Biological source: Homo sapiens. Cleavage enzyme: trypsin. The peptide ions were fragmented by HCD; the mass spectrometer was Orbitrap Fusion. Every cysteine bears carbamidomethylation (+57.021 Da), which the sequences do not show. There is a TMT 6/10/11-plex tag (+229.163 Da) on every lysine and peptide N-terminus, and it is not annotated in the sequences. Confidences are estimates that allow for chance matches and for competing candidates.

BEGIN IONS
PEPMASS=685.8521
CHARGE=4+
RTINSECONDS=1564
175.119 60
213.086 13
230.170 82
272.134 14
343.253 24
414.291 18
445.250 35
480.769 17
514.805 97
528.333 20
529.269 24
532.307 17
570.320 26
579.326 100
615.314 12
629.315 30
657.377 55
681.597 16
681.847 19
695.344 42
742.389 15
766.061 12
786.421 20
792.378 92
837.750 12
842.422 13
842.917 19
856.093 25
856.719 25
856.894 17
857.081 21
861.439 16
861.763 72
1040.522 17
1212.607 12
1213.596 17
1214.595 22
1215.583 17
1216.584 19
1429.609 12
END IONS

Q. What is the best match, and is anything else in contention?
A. LANEERDAENPDEPKEGVNR (confident, 99%)

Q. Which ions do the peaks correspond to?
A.
  175.12 y1+
  213.09 int. PD
  230.17 whole tag
  272.13 y2-NH3+
  343.25 b1+
  414.29 b2+
  445.25 y4+
  514.81 y7++
  528.33 b3+
  529.27 b7++
  570.32 y8-H2O++
  579.33 y8++
  629.32 b9++
  657.38 b4+
  681.60 parent-NH3++++
  681.85 parent-NH3++++ isotope
  695.34 y16+++
  742.39 y11++
  766.06 b16+++
  786.42 b5+
  792.38 b12++
  842.42 y13++
  842.92 y13++ isotope
  856.09 b19+++
  856.89 b13++
  1040.52 b7-NH3+

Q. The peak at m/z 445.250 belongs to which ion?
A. At m/z 445.250: y4+, corresponding to the last 4 residues (GVNR), charge 1+.

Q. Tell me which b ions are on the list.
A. b1, b2, b3, b4, b5, b7, b9, b12, b13, b16 and b19.

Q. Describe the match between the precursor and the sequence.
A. The m/z should be 685.8530 in theory, so the error is -1.3 ppm.